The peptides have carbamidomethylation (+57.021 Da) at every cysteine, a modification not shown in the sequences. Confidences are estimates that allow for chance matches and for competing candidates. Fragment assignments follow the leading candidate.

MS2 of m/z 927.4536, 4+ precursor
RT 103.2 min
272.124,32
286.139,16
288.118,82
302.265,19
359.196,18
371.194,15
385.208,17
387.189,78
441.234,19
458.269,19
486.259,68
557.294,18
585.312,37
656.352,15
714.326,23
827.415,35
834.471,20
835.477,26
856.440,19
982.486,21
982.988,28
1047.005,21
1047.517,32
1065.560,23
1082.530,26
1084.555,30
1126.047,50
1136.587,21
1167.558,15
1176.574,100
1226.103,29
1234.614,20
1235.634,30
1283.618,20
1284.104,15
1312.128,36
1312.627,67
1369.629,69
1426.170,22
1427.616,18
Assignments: {"internal AAE": 272.124, "internal GEV": 286.139, "b3": 288.118, "internal VAAE": 371.194, "internal GEVV": 385.208, "b4": 387.189, "b5": 486.259, "b7": 656.352, "y5": 714.326, "y6": 827.415, "b9": 856.440, "y17^2": 982.486, "y17^2 iso1": 982.988, "y18^2": 1047.005, "y19^2": 1082.530, "b11": 1084.555, "y20^2": 1126.047, "y21-H2O^2": 1167.558, "y21^2": 1176.574, "y22^2": 1226.103, "y23^2": 1283.618, "b26^2": 1312.128, "b26^2 iso1": 1312.627, "y25^2": 1369.629, "y26^2": 1426.170}
Sequence: TGEVVVAAELDGDVTSAELTVNHAEDSAVLEVCHR(me) (very strong)
Calculated mass: 3705.7792 Da
Error: +1.6 ppm
Bonds covered: 17 of 34
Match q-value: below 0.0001
Protein's organism: Ectocarpus siliculosus
Precursor neutral mass: 3705.785 Da
Order taken from the database: T1-E3, V6-A7, A8-E9, L19-D26, S27-V29, E31-R35

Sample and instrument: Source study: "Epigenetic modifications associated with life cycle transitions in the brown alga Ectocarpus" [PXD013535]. Taxonomy: Ectocarpus siliculosus. The sample: strain: Ec32; material: histones from isolated nuclei; extract: acid-extracted histones, SDS-PAGE gel band, protease digest. The protein sample was treated with trypsin for digestion. MS/MS on Q Exactive HF-X, fragmentation by HCD.